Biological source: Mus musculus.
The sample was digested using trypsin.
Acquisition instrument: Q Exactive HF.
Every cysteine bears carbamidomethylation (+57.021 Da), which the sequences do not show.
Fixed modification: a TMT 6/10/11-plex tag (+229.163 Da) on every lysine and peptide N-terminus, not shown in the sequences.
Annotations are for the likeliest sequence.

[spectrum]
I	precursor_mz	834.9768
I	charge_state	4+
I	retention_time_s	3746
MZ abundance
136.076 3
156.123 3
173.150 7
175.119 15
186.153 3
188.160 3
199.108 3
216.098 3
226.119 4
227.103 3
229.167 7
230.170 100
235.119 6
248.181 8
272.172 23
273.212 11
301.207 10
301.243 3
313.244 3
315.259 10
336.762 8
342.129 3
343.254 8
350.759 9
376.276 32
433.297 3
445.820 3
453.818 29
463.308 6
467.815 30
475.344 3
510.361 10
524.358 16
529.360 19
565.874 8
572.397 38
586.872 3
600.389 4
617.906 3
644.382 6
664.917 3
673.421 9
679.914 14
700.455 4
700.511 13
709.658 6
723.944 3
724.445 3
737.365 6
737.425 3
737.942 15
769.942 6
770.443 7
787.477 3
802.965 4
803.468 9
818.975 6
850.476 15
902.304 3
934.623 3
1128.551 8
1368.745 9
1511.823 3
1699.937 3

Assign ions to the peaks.
tag ion at 230.170, a1 at 315.259, internal PED at 342.129, b1 at 343.254, b2++ at 350.759, y1 at 376.276, b4++ at 467.815, y2 at 475.344, b5++ at 524.358, y5++ at 529.360, y3 at 572.397, y6++ at 586.872, y7++ at 679.914, y4 at 700.455, b2 at 700.511, y8++ at 737.425, b9++ at 769.942, b9++ isotope at 770.443, p-CH4SO++++ at 818.975, y10++ at 850.476, b4 at 934.623, y10 at 1699.937

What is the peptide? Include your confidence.
* IKPHLM(ox)SQEVPEDWDKQPVK - 0.99